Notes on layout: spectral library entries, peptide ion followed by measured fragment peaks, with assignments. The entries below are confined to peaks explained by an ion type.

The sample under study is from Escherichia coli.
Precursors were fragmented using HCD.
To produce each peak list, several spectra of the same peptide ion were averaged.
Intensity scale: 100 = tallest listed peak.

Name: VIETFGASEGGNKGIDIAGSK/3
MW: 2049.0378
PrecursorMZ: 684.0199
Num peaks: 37
147.113 11 y1
185.165 100 a2
203.103 3 ET-CO internal
205.098 4 FG internal
213.087 24 ET-H2O internal
213.160 43 b2
221.129 6 TF-CO internal
231.098 12 ET internal
234.145 6 y2
249.124 3 TF internal
291.167 14 y3
342.203 7 b3
362.204 14 y4
425.241 4 b4-H2O
443.252 4 b4
475.289 13 y5
558.804 6 y12++
590.316 8 b5
623.327 5 y13++
666.843 17 y14++
702.361 10 y15++
722.366 4 b15-NH3++
730.872 46 b15++
760.420 14 y8
804.408 33 y17++
845.925 4 y18-H2O++
846.430 5 y18-H2O++ isotope
854.930 34 y18++
888.518 4 y9
910.447 21 y19-H2O++
919.453 58 y19++
975.994 7 y20++
1059.579 4 y11
1116.602 15 y12
1245.645 6 y13
1332.678 10 y14
1460.735 5 b15
Conf.: 99%

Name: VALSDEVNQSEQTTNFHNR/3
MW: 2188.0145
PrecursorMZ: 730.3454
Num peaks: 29
101.071 31 imm Q
143.118 68 a2
171.113 100 b2
175.119 27 y1
254.150 25 ALS-H2O internal
272.160 16 ALS internal
289.162 30 y2
332.109 28 SDE internal
426.221 34 y3
431.177 12 SDEV internal
573.290 21 y4
617.287 12 y10++
687.322 15 y5
738.336 20 y12++
787.866 14 y13++
788.376 48 y6
852.390 9 y14++
889.430 36 y7
909.899 16 y15++
944.916 13 y16-NH3++
953.420 33 y16++
1001.464 10 y17-NH3++
1009.964 10 y17++
1010.458 13 y17++ isotope
1017.490 25 y8
1146.548 33 y9
1233.556 33 y10
1361.611 12 y11
1475.651 14 y12
Conf.: 99%

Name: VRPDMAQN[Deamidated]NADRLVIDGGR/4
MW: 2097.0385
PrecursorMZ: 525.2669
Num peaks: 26
158.092 13 y1-NH3
175.119 30 y1
213.087 9 PD internal
226.119 7 b4-NH3++
239.150 28 b2-NH3
256.177 15 b2
259.143 12 y5++
272.135 7 y3-NH3
289.162 100 y3
335.671 13 b6++
404.188 25 y4
443.267 19 y8++
468.256 82 b4
500.781 8 y9++
517.271 24 y5
536.299 15 y10++
593.319 38 y11++
599.296 69 b5
616.341 7 y6
642.330 16 a6
650.833 45 y12++
670.332 37 b6
685.321 13 b12++
706.350 19 y13-NH3++
714.864 14 y13++
798.390 6 b7
Conf.: 95%

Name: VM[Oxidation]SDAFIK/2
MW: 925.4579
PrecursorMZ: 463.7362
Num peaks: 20
72.081 100 imm V
84.081 31 imm K-NH3
86.097 73 imm L/I
88.040 4 imm D
104.053 4 imm M
120.081 27 imm F
129.102 83 y1-H2O
130.086 16 y1-NH3
147.113 29 y1
183.113 8 b2-CH4SO
247.111 7 b2
260.197 11 y2
274.103 11 SDA internal
407.266 4 y3
421.177 7 SDAF internal
431.737 7 parent-CH4SO++
478.302 7 y4
680.362 17 y6
763.399 9 y7-CH4SO
827.396 7 y7
Conf.: 99%

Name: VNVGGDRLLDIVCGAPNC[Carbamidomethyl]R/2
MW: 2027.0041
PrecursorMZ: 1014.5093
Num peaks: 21
112.087 20 imm R-NH3
158.093 15 y1-NH3
175.119 56 y1
186.124 16 a2
226.119 24 GAP internal
318.124 18 y2-NH3
372.134 17 PNC[Carbamidomethyl] internal
529.219 51 y4-NH3
546.245 28 y4
698.360 19 b7
743.885 36 y13++
777.312 21 y7
876.383 27 y8
989.466 100 y9
1006.000 17 parent-NH3++
1039.553 79 b10
1104.489 26 y10
1217.580 23 y11
1330.655 14 y12
1454.778 28 a15
1482.777 19 b15
Conf.: 99%

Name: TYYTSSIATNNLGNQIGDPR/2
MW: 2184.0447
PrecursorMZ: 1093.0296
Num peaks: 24
175.119 7 y1
237.124 9 a2
254.161 1 y2-H2O
255.145 2 y2-NH3
265.119 12 b2
272.172 100 y2
428.180 4 b3
444.221 5 y4
511.218 2 b4-H2O
529.229 3 b4
557.305 3 y5
685.277 2 b6-H2O
798.367 2 b7-H2O
799.397 3 y7
856.428 9 y8
969.509 3 y9
1083.548 3 y10
1197.595 5 y11
1298.646 9 y12
1352.657 3 y13-NH3
1369.685 14 y13
1482.762 3 y14
1569.798 2 y15
1656.823 2 y16
Conf.: 99%